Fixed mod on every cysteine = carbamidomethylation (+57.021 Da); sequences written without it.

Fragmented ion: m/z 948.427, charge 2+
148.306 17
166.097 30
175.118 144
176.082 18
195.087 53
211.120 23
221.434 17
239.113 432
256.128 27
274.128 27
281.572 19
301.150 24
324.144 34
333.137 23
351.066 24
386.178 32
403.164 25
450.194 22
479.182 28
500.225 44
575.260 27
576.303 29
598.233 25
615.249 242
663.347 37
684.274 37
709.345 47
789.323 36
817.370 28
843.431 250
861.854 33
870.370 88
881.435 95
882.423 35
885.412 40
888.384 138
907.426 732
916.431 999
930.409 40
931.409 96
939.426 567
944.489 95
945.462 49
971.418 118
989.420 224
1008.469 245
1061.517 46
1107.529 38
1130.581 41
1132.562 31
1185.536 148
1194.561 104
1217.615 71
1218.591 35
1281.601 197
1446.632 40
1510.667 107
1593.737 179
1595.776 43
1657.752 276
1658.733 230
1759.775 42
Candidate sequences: {"HTFNDSSVTPM(ox)SSSQVR": "99%"}
Modified residues: oxidation on M11 | Matched intensity: 77% | Protein: Ubiquitin carboxyl-terminal hydrolase 2 (USP2, O75604) | Taxon: Homo sapiens | Residues the ladder does not order: H1-T2, P10-M11, S13-V16
Fragment assignments: 175.12 (y1) | 211.12 (a2) | 239.11 (b2) | 386.18 (b3) | 500.23 (b4) | 576.30 (y5) | 598.23 (b5-NH3) | 615.25 (b5) | 663.35 (y6) | 684.27 (b6-H2O) | 789.32 (b7) | 843.43 (y8-CH4SO) | 870.37 (b8-H2O) | 888.38 (b8) | 907.43 (y8) | 916.43 (parent-CH4SO²⁺) | 939.43 (parent-H2O²⁺) | 971.42 (b9-H2O) | 989.42 (b9) | 1008.47 (y9) | 1107.53 (y10) | 1130.58 (y11-CH4SO) | 1194.56 (y11) | 1281.60 (y12) | 1510.67 (y14) | 1593.74 (y15-CH4SO) | 1657.75 (y15)

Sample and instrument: The origin of the sample is Homo sapiens. Sample conditions: run type: fraction series; strain: Jurkat; material: cell lysate; extract: ubiquitinated peptides (COFRADIC enrichment); method: Q Exactive. Peptides were fragmented with HCD.